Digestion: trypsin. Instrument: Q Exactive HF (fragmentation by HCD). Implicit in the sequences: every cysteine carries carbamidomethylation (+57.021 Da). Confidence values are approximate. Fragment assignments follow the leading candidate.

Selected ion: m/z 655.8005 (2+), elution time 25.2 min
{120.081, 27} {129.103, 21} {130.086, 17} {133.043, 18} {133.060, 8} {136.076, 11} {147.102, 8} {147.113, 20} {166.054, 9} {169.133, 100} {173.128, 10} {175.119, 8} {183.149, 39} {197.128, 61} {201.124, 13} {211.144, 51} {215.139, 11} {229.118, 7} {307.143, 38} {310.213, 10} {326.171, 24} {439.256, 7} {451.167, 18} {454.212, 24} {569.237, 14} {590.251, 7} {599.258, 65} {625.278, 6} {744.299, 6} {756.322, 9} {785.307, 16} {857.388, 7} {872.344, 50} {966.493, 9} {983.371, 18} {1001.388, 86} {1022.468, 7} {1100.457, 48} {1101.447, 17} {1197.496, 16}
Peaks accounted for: 120.081 (F immonium), 129.103 (y1-H2O), 130.086 (y1-NH3), 133.043 (C(cam) immonium), 147.113 (y1), 169.133 (internal PV-CO), 183.149 (a2), 197.128 (internal PV), 201.124 (internal VE-CO), 211.144 (b2), 229.118 (internal VE), 307.143 (y2), 310.213 (b3), 326.171 (internal PVE), 439.256 (b4), 454.212 (y3), 569.237 (y4), 590.251 (y10-H2O++), 599.258 (y10++), 785.307 (y6), 857.388 (b8), 872.344 (y7), 983.371 (y8-H2O), 1001.388 (y8), 1100.457 (y9)
Leading candidate: LPVESSEDFCK (prob. 99%)
PTMs: only the fixed ones; Elemental formula: C56H87N13O21S; Monoisotopic mass: 1309.5860 Da; Precursor error: +0.3 ppm; Intensity explained: 84%; Measured neutral mass: 1309.586 Da; Order taken from the database: S6-E7